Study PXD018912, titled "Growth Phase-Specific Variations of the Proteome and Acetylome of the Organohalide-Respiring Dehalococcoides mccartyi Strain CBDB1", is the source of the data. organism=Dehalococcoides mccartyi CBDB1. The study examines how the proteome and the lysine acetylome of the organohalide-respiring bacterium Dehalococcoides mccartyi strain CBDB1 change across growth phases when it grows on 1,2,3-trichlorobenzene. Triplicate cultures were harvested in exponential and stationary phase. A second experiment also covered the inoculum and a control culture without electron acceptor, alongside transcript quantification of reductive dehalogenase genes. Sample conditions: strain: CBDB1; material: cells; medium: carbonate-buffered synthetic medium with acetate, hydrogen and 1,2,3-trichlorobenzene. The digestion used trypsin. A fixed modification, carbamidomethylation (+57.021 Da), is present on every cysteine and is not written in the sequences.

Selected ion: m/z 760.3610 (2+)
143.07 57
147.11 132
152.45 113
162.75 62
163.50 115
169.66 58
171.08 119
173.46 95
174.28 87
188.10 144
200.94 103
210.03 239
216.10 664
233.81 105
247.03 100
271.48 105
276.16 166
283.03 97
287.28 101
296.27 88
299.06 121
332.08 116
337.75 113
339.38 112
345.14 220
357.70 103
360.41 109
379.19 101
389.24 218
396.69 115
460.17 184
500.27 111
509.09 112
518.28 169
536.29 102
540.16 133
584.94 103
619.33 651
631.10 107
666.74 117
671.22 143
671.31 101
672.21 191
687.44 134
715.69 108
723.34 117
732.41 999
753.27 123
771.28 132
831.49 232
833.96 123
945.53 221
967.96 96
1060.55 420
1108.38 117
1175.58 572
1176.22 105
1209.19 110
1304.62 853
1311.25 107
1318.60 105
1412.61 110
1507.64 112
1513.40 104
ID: TNEDDNVLTELEK (confident, 99%)
Modifications: none; Elemental formula: C62H102N16O28; Calculated mass: 1518.7049 Da; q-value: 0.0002; From protein: DUF2089 domain-containing protein (cbdbA567, A0A916KM51); Residues: 98-110; Neutral mass: 1518.707 Da; Residues the ladder does not order: T1-N2
Ion assignments:
m/z 732.41: y6
m/z 1304.62: y11
m/z 216.10: b2
m/z 619.33: y5
m/z 1175.58: y10
m/z 1060.55: y9
m/z 831.49: y7
m/z 945.53: y8
m/z 345.14: b3
m/z 389.24: y3
m/z 672.21: b6-NH3
m/z 460.17: b4
m/z 518.28: y4
m/z 276.16: y2
m/z 188.10: a2
m/z 671.22: b6-H2O
m/z 147.11: y1
m/z 771.28: b7-NH3
m/z 500.27: y4-H2O